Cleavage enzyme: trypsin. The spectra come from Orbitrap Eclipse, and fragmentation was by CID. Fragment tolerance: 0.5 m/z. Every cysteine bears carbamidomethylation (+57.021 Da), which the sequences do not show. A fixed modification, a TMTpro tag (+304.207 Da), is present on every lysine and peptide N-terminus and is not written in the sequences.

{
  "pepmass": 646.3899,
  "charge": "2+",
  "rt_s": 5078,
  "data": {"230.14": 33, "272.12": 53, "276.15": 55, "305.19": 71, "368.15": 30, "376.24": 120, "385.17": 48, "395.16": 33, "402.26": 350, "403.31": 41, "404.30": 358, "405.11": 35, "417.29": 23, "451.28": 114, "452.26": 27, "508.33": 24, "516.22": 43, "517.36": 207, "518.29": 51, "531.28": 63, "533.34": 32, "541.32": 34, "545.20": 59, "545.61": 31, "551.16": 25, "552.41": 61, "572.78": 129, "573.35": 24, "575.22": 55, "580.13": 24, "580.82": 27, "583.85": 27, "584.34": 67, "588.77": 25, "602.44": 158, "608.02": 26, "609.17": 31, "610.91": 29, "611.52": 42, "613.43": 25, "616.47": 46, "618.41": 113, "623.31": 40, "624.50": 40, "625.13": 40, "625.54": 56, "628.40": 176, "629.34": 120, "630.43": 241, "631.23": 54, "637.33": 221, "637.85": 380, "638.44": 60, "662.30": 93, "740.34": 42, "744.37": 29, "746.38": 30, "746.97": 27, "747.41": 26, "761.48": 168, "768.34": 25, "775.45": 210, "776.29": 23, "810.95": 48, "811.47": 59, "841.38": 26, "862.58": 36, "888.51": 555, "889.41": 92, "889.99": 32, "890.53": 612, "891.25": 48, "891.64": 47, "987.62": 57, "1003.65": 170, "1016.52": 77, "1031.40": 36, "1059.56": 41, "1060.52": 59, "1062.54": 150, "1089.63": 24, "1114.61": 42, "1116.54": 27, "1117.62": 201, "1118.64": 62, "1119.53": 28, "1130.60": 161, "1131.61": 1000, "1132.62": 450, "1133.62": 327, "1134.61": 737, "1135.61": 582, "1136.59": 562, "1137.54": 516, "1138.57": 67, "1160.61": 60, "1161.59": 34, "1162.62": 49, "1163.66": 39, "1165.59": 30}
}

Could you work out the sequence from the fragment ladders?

The precursor appears at m/z 646.3899 with charge 2+; its neutral mass is 1290.765 Da.

Stepping through the y ions from the C-terminus, beginning from water plus a proton (19.018):
y 402.26: +383.24 = a gap, not read here
y 531.28: +129.02 = E
y 662.30: +131.02 = M
y 775.45: +113.15 = L/I
y 888.51: +113.06 = L/I
Final y -> MH+: 403.26 = V with the terminal +304.21

b ions read from the N-terminal end; the starting point is a proton (1.007):
b1 404.30: +403.29 = V with the terminal +304.21
b2 517.36: +113.06 = L/I
b3 630.43: +113.07 = L/I
b4 761.48: +131.05 = M
b5 890.53: +129.05 = E
b6 1003.65: +113.12 = L/I
b7 1117.62: +113.97 = N
From the last b ion to the whole peptide (MH+, less water): 156.14 = R

Peptide: VLLMELNR | calculated mass: 1290.765 Da. The masses do not tell L from I, so that choice is not read from the ladders.

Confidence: 0.99
Annotated peaks:
272.12  y2-NH3
376.24  a1
402.26  y3
403.31  y3 isotope
404.30  b1
405.11  b1 isotope
517.36  b2
518.29  b2 isotope
531.28  y4
602.44  a3
630.43  b3
631.23  b3 isotope
637.85  prec-H2O++
662.30  y5
761.48  b4
775.45  y6
776.29  y6 isotope
862.58  a5
888.51  y7
889.41  y7 isotope
890.53  b5
1003.65  b6
1089.63  a7
1117.62  b7
1118.64  b7 isotope